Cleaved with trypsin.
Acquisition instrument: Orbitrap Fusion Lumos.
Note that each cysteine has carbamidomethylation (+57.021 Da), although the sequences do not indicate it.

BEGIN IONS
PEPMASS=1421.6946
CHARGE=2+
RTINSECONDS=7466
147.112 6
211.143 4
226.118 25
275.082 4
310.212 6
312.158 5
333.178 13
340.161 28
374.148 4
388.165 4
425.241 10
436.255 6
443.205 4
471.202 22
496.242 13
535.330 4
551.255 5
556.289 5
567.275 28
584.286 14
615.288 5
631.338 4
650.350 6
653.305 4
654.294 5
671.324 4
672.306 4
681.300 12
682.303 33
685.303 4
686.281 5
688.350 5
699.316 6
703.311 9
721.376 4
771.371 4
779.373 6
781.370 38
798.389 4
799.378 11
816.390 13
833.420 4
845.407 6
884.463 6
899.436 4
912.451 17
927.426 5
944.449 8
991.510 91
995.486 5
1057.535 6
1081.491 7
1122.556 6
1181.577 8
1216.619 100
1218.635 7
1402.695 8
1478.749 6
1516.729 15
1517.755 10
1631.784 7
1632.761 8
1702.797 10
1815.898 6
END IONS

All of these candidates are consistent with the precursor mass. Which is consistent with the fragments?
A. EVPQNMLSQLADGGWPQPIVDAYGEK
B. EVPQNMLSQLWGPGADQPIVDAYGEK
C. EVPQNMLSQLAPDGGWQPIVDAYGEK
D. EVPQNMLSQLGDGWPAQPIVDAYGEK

A
Tally of matched b and y ions: 16 for A, 12 for B, 13 for C and 11 for D.

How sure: very high
Labelled peaks: {"y(1)": 147.11, "int(PI)": 211.14, "int(PQ)": 226.12, "int(PIV)": 310.21, "y(3)": 333.18, "int(PQN)": 340.16, "int(QNM)": 374.15, "int(PIVD)": 425.24, "int(PQPI)": 436.26, "int(PQNM)": 471.20, "y(4)": 496.24, "b(5)-NH3": 551.26, "y(5)": 567.28, "int(PQNML)": 584.29, "int(PQPIVD)": 650.35, "b(6)-H2O": 681.30, "y(6)": 682.30, "b(6)": 699.32, "y(7)": 781.37, "y(15)(2+)": 816.39, "b(8)": 899.44, "y(9)": 991.51, "b(10)-H2O": 1122.56, "y(11)": 1216.62, "y(12)": 1402.70, "y(14)": 1516.73, "y(15)": 1631.78, "y(16)": 1702.80, "y(17)": 1815.90}